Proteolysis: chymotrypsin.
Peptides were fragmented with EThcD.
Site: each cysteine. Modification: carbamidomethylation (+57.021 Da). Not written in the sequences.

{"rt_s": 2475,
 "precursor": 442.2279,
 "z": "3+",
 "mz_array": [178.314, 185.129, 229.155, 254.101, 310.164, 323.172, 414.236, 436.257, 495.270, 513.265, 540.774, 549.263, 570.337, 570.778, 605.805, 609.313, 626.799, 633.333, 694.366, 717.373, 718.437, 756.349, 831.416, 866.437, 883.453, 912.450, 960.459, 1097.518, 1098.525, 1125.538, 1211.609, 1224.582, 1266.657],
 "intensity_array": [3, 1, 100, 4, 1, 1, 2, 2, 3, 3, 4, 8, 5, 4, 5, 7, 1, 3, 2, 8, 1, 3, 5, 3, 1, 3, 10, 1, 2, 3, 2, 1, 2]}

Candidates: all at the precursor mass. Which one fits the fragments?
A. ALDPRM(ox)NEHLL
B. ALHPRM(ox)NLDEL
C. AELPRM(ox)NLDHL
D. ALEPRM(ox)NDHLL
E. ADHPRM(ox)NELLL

It is A, ALDPRM(ox)NEHLL. The number of matched b, y, c and z ions is 15 for A, 3 for B, 1 for C, 6 for D and 3 for E.

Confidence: firm
Annotation: 513.265 y8 2+ | 570.778 y9 2+ | 495.270 z4 | 609.313 z5 | 756.349 z6 | 912.450 z7 | 185.129 b2 | 414.236 c4 | 570.337 c5 | 717.373 c6 | 831.416 c7 | 960.459 c8 | 1097.518 c9 | 549.263 c9 2+ | 605.805 c10 2+ | 1125.538 z9+H